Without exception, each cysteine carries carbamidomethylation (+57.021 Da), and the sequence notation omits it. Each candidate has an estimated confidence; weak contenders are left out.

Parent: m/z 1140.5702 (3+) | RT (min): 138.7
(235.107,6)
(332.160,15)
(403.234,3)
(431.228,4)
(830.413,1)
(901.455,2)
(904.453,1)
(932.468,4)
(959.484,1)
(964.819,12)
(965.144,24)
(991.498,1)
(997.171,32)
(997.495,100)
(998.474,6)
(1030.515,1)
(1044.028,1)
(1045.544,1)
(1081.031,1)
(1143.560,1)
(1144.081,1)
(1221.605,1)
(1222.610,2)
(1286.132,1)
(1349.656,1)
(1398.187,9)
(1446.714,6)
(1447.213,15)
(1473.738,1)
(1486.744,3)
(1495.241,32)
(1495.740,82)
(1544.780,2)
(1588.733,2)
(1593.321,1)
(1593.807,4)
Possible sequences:
#1 SFPVPPPGAQGVAELLRDATGAEEEAPWAATER - 90%
Elemental formula: C151H231N41O50
Theoretical neutral mass: 3418.6793 Da
Mass error: +2.8 ppm
Bond coverage: 12 of 32
From protein: Malonyl-CoA-acyl carrier protein transacylase, mitochondrial (MCAT, Q8IVS2)
Location: 24-56
Annotation:
ion	m/z
b2	235.107
b3	332.160
a4	403.234
b4	431.228
y7	830.413
y8	901.455
y9	1030.515
y21^2	1143.560
y23^2	1221.605
y26^2	1349.656
y27^2	1398.187
y28^2	1446.714
y28^2 iso1	1447.213
y29-NH3^2	1486.744
y29^2	1495.241
y29^2 iso1	1495.740
y30^2	1544.780
y15	1588.733
y31^2	1593.321

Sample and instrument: Organisms in this study: Homo sapiens and Mus musculus. Cleaved with trypsin. The peptides were measured on Q Exactive.